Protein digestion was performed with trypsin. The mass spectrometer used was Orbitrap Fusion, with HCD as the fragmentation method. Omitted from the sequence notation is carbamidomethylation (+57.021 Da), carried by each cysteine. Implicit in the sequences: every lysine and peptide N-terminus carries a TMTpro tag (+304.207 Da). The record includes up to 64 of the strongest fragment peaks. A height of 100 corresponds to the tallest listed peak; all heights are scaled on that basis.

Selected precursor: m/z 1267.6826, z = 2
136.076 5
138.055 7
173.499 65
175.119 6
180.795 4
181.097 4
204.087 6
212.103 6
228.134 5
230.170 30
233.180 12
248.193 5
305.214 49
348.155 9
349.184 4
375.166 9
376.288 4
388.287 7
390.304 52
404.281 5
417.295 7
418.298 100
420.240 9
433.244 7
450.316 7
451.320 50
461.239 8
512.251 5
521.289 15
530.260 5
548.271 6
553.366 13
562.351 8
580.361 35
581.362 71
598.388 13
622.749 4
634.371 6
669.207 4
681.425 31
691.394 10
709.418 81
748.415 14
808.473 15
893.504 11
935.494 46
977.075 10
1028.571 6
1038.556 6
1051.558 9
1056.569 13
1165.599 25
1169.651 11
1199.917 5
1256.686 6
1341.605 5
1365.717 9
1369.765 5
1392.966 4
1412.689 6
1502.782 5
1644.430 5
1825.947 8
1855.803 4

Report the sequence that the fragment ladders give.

In neutral form, the 2+ precursor at m/z 1267.6826 has a mass of 2533.351 Da.

y ions: C-terminus first, starting mass water plus a proton (19.018):
y1 451.320: +432.302 = K(+304.21)
y2 580.361: +129.041 = E
y4 808.473: +228.112 = a gap that may be D + L/I, or E + V, or M + P (this step gives no order)
y6 1051.558: +243.085 = a gap that may be D + Q, or E + N, or G + W (this step gives no order)
y7 1165.599: +114.041 = N
y9 1365.717: +200.118 = a gap that may be L/I + S, or T + V (this step gives no order)
Interval from the last y ion to the full peptide (MH+): 1168.64 = an open gap

b ladder, read from the N-terminal end, beginning with a proton (1.007):
b1 418.298: +417.291 = L/I with the terminal +304.21
b2 581.362: +163.064 = Y
b3 709.418: +128.056 = Q
b5 893.504: +184.086 = a gap that may be P + S (this step gives no order)
b6 1056.569: +163.065 = Y
b7 1169.651: +113.082 = L/I
b8 1256.686: +87.035 = S
b9 1369.765: +113.079 = L/I

Result: LYQ[184.086 Da]YLSLN[243.085 Da][228.112 Da]EK, incomplete where a mass is shown. Any L could be I.

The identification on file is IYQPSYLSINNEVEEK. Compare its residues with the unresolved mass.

184.086: PS, 184.085 by calculation
243.085: NE, 243.086 by calculation
228.112: VE, 228.111 by calculation
Calculated mass 2533.356 Da; observed 2533.351 Da.

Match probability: 99%
Peak assignments:
418.298,b1
709.418,b3
581.362,b2
390.304,a1
451.320,y1
305.214,whole tag
580.361,y2
681.425,a3
1165.599,y7
808.473,y4
553.366,a2
1056.569,b6
1169.651,b7
893.504,b5
691.394,y3-H2O
348.155,internal PSY
1051.558,y6
1365.717,y9
562.351,y2-H2O
461.239,internal PSYL
1038.556,b6-H2O
1256.686,b8
1028.571,a6
548.271,internal PSYLS
136.076,immonium Y
1369.765,b9
228.134,internal IN